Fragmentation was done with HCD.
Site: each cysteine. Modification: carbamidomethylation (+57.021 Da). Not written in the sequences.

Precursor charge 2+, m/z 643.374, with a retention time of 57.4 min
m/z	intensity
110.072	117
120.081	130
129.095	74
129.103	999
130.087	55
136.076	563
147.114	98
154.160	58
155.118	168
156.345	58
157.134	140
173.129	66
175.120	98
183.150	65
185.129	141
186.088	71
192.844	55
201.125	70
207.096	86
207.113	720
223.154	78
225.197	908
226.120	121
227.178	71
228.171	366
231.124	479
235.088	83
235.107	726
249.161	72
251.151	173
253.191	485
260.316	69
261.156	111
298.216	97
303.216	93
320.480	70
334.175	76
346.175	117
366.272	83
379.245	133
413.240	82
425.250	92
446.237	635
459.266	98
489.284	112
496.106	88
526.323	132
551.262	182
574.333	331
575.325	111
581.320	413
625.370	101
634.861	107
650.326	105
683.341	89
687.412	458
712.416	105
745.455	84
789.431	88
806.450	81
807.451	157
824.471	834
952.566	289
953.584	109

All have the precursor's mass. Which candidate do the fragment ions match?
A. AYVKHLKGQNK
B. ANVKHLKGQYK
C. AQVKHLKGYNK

Best fit: A
Per candidate, the matched b and y ions number 11 for A, 2 for B and 2 for C.

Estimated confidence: 99%
Annotated peaks: {"y1": 147.114, "y2": 261.156, "y4": 446.237, "y5": 574.333, "y6": 687.412, "y7": 824.471, "y8": 952.566, "y9^2": 526.323, "b2": 235.107, "b3": 334.175, "b6": 712.416, "y1-H2O": 129.103, "y1-NH3": 130.087, "y7-NH3": 807.451, "b5-H2O": 581.320, "a2": 207.113, "prec-NH3^2": 634.861, "int(GQ)": 186.088, "int(HL-CO)": 223.154, "int(VK)": 228.171, "int(HL)": 251.151, "int(KHL)": 379.245, "immonium H": 110.072, "immonium Y": 136.076}